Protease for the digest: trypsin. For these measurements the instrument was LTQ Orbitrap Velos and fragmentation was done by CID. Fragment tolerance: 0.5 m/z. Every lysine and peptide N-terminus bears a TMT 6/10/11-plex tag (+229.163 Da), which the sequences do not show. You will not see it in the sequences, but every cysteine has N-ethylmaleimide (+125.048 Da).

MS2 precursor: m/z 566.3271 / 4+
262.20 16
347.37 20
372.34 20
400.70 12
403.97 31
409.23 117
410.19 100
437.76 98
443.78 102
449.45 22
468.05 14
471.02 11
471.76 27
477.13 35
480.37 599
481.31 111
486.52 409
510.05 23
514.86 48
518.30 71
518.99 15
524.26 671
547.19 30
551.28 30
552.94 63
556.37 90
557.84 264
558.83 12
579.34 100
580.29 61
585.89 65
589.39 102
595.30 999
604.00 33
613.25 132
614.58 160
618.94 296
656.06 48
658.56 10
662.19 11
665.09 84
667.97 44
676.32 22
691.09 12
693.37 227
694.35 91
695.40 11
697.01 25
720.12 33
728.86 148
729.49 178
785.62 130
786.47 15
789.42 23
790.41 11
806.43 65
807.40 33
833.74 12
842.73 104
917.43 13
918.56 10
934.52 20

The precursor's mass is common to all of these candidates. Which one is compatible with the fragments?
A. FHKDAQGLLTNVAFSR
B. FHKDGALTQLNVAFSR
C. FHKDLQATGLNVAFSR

The peptide is FHKDGALTQLNVAFSR (B). Ion types: b and y; matched: 13 for A, 26 for B and 20 for C.

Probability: 99%
Marked peaks: y6++ at 347.37 | y7++ at 403.97 | y3 at 409.23 | b8+++ at 443.78 | y4 at 480.37 | y4 isotope at 481.31 | b9+++ or a2 at 486.52 | y9++ at 518.30 | b10+++ at 524.26 | b6++ at 557.84 | y5 at 579.34 | b12+++ at 595.30 | b7++ at 614.58 | b13+++ at 618.94 | b8++ at 665.09 | y6-NH3 at 676.32 | y6 at 693.37 | y6 isotope at 694.35 | b9++ at 728.86 | b10++ at 785.62 | y7-NH3 at 789.42 | y7-NH3 isotope at 790.41 | y7 at 806.43 | y7 isotope at 807.40 | b11++ at 842.73